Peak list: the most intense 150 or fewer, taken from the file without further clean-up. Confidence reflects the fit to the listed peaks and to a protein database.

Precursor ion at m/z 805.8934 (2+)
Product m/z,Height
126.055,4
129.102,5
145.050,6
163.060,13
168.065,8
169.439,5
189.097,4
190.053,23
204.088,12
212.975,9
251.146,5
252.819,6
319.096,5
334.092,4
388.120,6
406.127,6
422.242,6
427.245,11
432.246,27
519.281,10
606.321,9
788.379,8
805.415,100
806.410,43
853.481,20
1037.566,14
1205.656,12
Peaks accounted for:
432.25: y4
190.05: b1
853.48: y9
1037.57: y11
1205.66: y13
427.25: y9(2+)
519.28: y11(2+)
388.12: b3-H2O
406.13: b3
422.24: int. PPAGV
319.10: b2
129.10: y1-H2O
Possible peptides: {"(ac)-M(ox)ESPAPSPPAGVPTSK": 0.90}
Formula: C69H111N17O25S; Monoisotopic mass: 1609.7658 Da; Precursor error: +4.0 ppm; Bonds covered: 6 of 15; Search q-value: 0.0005; Taxon: Bos taurus; Order not shown by the fragments: P4-A5, P6-S7, P8-V12, P13-K16

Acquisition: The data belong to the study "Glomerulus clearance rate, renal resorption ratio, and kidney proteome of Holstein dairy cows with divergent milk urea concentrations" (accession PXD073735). The specimen is from Bos taurus. Conditions of this sample: strain: German Holstein; material: kidney cortex and medulla; medium: total mixed ration, 15% crude protein. Proteins were proteolysed with trypsin. Mass spectrometer: Q Exactive HF.